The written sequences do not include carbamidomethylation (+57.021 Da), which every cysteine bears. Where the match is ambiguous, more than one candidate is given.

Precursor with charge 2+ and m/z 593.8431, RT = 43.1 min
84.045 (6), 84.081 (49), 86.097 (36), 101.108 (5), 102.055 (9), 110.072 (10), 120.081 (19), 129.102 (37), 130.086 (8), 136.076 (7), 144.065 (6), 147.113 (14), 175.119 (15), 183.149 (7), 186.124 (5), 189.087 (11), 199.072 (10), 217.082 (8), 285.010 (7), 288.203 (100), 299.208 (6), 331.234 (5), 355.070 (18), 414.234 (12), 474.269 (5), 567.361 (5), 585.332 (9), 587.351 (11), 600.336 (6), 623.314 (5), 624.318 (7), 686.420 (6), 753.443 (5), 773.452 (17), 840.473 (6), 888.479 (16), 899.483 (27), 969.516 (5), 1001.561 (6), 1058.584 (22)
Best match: KGIDSVLADLR
Posterior probability: 0.99
Close rivals: none
Mods: none
Elemental formula: C51H91N15O17
From protein: Large ribosomal subunit protein bL28 (rpmB, Q0K7B2)
Neutral mass: 1185.672 Da
Explained peaks: {"y1": 175.119, "y2": 288.203, "y4": 474.269, "y5": 587.351, "y6": 686.420, "y7": 773.452, "y8": 888.479, "y9": 1001.561, "y10": 1058.584, "b2": 186.124, "b3": 299.208, "b4": 414.234, "b6": 600.336, "b9": 899.483, "a1": 101.108, "precursor-NH3^2+": 585.332, "imm K-NH3": 84.081, "imm L/I": 86.097}

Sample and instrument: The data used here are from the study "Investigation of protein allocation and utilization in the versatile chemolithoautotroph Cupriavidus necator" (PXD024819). Sample: Cupriavidus necator H16. Sample conditions: strain: H16 (DSM 428); genome: GCA_000009285.2; material: whole cells; setting: chemostat steady state; medium: minimal medium, ammonium limitation (fructose carbon source); dilution rate: 0.20 per hour. The peptides result from digestion with trypsin. Mass spectrometer Q Exactive HF, fragmentation HCD.